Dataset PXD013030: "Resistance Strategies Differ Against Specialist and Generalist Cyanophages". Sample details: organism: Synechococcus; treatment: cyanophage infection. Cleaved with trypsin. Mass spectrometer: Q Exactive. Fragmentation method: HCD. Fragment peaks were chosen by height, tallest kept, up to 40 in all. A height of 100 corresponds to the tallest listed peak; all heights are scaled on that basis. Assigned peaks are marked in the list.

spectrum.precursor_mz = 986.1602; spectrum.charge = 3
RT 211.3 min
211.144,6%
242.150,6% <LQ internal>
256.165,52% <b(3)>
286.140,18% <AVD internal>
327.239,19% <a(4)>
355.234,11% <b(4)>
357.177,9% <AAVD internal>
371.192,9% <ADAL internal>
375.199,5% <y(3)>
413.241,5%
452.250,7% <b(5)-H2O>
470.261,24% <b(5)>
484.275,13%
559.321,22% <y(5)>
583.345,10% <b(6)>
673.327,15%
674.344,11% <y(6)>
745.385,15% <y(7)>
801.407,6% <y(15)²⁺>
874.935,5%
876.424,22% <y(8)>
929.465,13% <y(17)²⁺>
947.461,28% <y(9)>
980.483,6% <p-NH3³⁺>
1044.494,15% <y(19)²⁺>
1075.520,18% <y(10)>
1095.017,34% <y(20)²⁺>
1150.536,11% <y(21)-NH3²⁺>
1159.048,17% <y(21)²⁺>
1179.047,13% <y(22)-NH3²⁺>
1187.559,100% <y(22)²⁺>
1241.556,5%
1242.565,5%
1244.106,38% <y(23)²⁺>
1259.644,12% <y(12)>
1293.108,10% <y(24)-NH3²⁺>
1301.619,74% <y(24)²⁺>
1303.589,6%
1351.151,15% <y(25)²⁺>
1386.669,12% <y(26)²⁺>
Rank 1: LAAVDLGQTDDQQRADALQAMADALAER (90%)
Elemental formula: C121H202N38O46S | Calculated monoisotopic mass: 2955.4356 Da | Precursor mass error: +7.8 ppm | Intensity explained: 92% | Cleavages seen: 18 of 27